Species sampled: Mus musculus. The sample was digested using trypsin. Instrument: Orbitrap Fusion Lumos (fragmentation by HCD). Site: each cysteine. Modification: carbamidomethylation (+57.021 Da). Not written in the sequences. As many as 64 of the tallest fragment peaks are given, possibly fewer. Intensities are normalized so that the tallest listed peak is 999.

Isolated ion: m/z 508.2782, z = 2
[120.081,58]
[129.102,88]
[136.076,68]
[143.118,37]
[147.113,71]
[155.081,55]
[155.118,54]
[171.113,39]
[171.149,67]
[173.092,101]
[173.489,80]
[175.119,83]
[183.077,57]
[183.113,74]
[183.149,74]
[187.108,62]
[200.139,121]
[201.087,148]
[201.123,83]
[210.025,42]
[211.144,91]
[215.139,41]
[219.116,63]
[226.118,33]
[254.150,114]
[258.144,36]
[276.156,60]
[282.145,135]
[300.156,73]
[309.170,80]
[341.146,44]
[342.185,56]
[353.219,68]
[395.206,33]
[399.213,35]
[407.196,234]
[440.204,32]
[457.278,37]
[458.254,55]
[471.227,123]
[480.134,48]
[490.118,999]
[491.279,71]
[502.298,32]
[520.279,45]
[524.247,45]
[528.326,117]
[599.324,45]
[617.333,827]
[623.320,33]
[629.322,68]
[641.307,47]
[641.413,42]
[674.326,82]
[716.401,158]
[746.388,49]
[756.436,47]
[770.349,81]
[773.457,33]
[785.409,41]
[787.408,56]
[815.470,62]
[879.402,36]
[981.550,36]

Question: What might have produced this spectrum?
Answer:
#1 EAVVPIMEK - near certain, 99%

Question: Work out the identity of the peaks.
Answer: 129.102 is y1-H2O, 147.113 is y1, 173.092 is a2, 183.077 is b2-H2O, 201.087 is b2, 258.144 is y2-H2O, 276.156 is y2, 282.145 is b3-H2O, 300.156 is b3, 309.170 is y5++, 342.185 is internal PIM, 407.196 is y3, 471.227 is internal PIME, 520.279 is y4, 599.324 is y5-H2O, 617.333 is y5, 716.401 is y6, 815.470 is y7

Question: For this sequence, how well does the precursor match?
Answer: The calculated m/z comes out at 508.2783, for an error of -0.1 ppm.

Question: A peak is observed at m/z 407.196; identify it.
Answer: Ion y3 is the peak at m/z 407.196: the last 3 residues (MEK), charge 1+.

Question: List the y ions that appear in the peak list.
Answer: y1, y2, y3, y4, y5, y6 and y7.